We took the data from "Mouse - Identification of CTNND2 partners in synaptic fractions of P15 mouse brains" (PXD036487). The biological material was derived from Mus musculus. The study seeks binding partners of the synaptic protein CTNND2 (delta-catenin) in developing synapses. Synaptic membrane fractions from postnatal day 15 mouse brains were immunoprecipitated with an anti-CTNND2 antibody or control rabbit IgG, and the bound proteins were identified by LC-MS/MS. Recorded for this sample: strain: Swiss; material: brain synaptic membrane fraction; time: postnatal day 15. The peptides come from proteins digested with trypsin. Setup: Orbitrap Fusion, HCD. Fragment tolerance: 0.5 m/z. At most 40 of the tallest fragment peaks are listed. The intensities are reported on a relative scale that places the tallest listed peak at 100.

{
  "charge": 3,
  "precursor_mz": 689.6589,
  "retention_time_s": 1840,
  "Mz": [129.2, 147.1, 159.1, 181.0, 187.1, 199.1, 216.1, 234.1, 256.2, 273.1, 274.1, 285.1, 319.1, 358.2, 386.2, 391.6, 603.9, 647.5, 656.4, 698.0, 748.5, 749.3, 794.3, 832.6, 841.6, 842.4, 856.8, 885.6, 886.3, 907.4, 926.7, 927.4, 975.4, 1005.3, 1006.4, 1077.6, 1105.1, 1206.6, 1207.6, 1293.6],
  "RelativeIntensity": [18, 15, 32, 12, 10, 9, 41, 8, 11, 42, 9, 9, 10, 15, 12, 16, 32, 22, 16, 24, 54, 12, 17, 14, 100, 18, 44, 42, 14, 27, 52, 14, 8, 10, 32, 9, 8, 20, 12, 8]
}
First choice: SQGLWTTSPESSSREDATK
Certainty: confident, 99%
Also possible: none in contention
Modified residues: none
Bonds covered: 9 of 18
From protein: Rho GTPase-activating protein 42 (Arhgap42, B2RQE8)
Protein's organism: Mus musculus
Residues the ladder does not order: S1-Q2, P9-D16, A17-T18
Peaks accounted for:
y1-H2O: 129.2
y1: 147.1
immonium W: 159.1
b2-NH3: 199.1
b2: 216.1
b3-NH3: 256.2
b3: 273.1
y3: 319.1
a4: 358.2
b4: 386.2
y11++: 603.9
y12++: 647.5
y13++: 698.0
y14++: 748.5
y15-H2O++: 832.6
y15++: 841.6
y17++: 926.7
y11: 1206.6
y11 isotope: 1207.6
y12: 1293.6